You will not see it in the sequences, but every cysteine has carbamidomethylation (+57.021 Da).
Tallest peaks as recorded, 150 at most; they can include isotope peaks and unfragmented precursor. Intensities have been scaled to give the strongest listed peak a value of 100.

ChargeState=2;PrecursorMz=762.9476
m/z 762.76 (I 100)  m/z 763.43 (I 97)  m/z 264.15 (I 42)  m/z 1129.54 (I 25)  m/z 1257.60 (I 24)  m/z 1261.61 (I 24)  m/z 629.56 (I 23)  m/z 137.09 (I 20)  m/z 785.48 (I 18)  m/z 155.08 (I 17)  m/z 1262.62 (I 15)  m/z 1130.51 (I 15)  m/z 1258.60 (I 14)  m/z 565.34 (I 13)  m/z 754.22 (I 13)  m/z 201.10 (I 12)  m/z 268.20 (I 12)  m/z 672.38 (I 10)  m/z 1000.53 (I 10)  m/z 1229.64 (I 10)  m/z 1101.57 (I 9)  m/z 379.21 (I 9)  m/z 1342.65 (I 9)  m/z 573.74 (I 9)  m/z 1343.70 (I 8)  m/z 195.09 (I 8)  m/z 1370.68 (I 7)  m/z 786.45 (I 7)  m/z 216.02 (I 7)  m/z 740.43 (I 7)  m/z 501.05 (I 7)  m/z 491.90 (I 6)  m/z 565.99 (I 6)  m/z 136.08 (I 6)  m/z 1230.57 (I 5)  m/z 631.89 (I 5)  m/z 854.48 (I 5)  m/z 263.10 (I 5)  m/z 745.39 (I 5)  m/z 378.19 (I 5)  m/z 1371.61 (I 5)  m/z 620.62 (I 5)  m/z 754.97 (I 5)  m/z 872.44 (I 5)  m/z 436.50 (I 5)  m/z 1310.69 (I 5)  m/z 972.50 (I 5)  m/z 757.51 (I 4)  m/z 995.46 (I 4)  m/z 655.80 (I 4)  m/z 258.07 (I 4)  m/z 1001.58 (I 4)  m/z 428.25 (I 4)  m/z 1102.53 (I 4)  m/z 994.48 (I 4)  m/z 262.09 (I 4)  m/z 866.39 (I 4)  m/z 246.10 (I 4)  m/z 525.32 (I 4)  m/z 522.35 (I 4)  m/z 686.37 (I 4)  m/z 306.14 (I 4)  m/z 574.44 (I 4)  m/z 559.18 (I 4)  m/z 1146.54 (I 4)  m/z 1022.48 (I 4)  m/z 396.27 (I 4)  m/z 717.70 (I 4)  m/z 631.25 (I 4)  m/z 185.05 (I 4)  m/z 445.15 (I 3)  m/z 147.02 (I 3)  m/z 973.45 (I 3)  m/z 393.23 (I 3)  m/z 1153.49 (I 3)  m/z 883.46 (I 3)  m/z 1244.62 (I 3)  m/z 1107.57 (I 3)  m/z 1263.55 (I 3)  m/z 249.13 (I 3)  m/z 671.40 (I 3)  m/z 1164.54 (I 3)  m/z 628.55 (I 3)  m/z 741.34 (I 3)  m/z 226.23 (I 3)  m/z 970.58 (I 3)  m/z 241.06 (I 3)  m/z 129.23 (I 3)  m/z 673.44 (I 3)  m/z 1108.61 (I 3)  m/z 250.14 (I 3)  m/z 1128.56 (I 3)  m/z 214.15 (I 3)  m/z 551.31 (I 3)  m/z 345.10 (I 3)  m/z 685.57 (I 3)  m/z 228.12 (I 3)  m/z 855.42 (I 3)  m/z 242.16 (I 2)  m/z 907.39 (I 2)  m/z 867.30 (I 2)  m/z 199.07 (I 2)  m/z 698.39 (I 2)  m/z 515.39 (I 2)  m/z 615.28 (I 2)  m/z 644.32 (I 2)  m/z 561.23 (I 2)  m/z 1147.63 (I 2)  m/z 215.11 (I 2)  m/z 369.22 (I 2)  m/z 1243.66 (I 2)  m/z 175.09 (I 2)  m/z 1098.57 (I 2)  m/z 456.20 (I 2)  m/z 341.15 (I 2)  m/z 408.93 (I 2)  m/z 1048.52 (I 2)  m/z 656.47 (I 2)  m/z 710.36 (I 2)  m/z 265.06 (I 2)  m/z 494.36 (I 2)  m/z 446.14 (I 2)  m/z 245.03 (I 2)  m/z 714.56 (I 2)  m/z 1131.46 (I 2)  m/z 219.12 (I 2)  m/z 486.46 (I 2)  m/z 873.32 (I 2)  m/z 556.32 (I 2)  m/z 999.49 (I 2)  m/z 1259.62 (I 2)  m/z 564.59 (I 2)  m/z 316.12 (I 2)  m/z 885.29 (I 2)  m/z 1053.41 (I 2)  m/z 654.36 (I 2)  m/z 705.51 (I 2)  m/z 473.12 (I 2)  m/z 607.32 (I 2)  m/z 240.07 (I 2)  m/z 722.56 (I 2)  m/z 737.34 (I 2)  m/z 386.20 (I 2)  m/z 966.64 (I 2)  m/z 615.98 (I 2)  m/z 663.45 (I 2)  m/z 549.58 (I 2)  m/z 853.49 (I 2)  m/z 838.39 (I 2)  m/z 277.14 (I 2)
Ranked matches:
1) PR[Label:13C(6)15N(4)]PPTLLSQEQIK[Label:13C(6)15N(2)] 99%
Modifications: a heavy SILAC label on R2 and a heavy SILAC label on K13 | Precursor mass error: +1.0 ppm | Backbone bonds with an ion: 10 of 12 | Protein match: Eukaryotic translation initiation factor 3 subunit B (EIF3B, P55884) | Species: Homo sapiens | Observed mass: 1523.881 Da | Stretches of unproven order: P1-R2, P4-T5
Assigned peaks:
mz,ion
155.08,y1
268.20,y2
396.27,y3
525.32,y4
740.43,y6
853.49,y7
1164.54,y10
1261.61,y11
264.15,b2
559.18,b5
672.38,b6
785.48,b7
872.44,b8
1000.53,b9
1129.54,b10
565.34,b10++
1257.60,b11
629.56,b11++
1370.68,b12
137.09,y1-H2O
378.19,y3-H2O
379.21,y3-NH3
1243.66,y11-H2O
1244.62,y11-NH3
246.10,b2-H2O
654.36,b6-H2O
854.48,b8-H2O
972.50,a9
1101.57,a10
1229.64,a11
754.22,precursor-H2O++
673.44,b6 iso1
741.34,y6 iso1
786.45,b7 iso1
873.32,b8 iso1
1001.58,b9 iso1
1130.51,b10 iso1
1258.60,b11 iso1
1262.62,y11 iso1
1371.61,b12 iso1

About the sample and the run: Species: Homo sapiens. Instrument: Orbitrap Fusion. MS2 resolution: low (0.5 m/z tolerance).